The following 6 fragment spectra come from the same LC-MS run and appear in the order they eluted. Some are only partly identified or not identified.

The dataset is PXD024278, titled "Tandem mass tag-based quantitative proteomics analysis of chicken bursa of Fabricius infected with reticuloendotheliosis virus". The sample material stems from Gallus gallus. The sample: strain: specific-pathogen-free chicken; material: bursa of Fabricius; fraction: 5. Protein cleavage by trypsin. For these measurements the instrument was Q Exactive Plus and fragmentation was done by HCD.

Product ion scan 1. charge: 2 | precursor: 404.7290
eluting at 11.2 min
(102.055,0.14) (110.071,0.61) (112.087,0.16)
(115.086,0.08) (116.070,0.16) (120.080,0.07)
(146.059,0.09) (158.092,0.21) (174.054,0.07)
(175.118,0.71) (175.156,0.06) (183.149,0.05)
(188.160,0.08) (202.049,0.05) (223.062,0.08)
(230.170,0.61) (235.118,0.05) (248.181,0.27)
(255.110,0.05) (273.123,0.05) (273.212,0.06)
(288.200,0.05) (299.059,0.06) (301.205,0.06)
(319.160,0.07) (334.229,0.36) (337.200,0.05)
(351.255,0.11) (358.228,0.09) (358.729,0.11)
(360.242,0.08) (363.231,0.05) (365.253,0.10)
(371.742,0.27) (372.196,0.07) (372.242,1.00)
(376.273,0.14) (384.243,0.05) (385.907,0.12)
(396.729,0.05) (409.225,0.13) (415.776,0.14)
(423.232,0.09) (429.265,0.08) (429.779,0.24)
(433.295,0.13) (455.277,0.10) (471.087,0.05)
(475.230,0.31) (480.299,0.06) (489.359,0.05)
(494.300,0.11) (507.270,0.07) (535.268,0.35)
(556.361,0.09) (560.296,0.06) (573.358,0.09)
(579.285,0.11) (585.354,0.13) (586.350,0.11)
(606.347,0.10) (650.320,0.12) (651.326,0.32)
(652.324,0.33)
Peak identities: none
Hits: unknown

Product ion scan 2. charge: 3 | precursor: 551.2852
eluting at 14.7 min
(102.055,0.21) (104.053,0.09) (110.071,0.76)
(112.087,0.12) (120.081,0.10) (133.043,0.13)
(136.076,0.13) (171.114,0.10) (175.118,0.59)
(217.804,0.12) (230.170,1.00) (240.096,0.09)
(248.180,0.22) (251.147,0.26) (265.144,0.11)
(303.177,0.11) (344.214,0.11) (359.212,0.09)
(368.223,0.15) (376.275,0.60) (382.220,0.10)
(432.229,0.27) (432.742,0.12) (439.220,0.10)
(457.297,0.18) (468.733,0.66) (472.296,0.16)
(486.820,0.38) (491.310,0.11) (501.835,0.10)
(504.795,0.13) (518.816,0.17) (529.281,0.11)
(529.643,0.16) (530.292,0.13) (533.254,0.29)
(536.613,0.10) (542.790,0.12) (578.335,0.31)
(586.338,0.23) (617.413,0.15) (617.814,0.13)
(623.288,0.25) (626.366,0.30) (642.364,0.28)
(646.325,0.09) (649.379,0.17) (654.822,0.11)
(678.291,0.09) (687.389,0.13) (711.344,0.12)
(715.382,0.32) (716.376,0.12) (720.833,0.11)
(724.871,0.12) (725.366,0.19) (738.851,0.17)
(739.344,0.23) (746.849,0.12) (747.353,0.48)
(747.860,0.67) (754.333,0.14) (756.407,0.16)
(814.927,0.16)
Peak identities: 376.275 (y1); 578.335 (y3); 432.229 (b2); 529.281 (b3); 642.364 (b4); 756.407 (b5); 133.043 (C(cam) immonium); 230.170 (tag ion)
Hits:
1) (+229.16)-DSPLNSC(+57.02)ASDK(+229.16) [good]
Bonds covered: 6 of 10; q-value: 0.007; Order taken from the database: D1-S2, S6-A8, S9-D10

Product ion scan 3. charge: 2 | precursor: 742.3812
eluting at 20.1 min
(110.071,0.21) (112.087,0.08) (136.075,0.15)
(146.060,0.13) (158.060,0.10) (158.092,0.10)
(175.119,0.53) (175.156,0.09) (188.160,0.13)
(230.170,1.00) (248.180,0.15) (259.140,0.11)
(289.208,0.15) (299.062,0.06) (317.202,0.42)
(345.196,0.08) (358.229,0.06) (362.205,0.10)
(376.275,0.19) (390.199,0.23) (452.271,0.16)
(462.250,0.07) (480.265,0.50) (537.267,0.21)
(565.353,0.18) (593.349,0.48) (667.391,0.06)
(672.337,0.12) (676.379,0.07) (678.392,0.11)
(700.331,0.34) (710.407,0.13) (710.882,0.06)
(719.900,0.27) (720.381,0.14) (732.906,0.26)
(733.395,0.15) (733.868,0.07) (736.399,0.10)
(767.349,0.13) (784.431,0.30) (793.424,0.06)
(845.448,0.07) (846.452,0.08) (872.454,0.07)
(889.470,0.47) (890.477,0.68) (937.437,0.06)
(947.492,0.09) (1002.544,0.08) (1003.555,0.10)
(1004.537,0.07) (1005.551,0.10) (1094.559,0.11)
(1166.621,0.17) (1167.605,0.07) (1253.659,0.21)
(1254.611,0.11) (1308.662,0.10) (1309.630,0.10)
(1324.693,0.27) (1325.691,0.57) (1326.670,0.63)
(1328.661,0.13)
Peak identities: 175.119 (y1); 784.431 (y7); 947.492 (y8); 1094.559 (y9); 390.199 (b1); 537.267 (b2); 700.331 (b3); 1309.630 (b9); 158.092 (y1-NH3); 362.205 (a1); 672.337 (a3); 733.868 (parent-NH3^2+); 112.087 (R-NH3 immonium); 136.075 (Y immonium); 230.170 (tag ion)
Hits:
1) (+229.16)-C(+57.02)FYPPTTVNR [tentative]

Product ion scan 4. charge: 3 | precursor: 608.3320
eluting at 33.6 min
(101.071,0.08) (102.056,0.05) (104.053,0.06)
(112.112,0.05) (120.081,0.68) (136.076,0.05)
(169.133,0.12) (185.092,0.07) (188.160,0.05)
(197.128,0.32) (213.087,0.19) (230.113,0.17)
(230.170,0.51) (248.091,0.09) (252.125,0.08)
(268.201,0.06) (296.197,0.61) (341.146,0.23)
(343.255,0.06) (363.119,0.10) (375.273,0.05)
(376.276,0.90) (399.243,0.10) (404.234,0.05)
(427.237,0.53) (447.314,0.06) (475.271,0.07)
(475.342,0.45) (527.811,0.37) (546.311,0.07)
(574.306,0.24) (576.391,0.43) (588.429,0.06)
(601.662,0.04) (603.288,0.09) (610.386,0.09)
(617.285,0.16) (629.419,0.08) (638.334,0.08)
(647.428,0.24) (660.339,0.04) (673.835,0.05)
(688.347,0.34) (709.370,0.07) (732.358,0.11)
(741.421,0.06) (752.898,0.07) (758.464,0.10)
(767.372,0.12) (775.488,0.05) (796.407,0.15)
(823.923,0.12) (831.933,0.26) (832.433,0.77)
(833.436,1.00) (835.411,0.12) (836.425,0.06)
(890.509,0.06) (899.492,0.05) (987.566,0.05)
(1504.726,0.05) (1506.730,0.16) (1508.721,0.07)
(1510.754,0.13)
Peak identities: none
Hits: not identified

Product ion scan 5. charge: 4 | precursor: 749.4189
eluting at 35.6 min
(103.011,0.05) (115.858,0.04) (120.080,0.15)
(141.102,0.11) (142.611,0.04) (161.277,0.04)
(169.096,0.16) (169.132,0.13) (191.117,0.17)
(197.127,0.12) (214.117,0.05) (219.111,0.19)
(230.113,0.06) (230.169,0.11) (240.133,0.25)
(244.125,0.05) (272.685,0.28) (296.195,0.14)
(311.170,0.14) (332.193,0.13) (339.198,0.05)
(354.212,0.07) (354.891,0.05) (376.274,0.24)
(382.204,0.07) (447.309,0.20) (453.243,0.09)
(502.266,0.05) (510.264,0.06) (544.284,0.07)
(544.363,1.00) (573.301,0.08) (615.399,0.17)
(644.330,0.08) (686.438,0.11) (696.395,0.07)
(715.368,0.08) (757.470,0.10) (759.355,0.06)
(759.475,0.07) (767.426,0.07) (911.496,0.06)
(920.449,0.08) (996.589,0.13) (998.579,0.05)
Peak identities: none
Hits: no peptide assigned

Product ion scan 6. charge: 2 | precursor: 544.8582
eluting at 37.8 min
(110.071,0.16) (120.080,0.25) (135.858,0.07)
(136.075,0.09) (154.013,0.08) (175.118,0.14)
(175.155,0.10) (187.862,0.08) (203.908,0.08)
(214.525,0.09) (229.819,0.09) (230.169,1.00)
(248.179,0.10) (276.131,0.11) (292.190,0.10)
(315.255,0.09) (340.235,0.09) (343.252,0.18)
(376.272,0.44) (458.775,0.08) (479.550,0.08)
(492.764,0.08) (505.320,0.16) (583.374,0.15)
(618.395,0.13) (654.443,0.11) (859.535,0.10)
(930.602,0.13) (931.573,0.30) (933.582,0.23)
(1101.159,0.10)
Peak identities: none
Hits: unassigned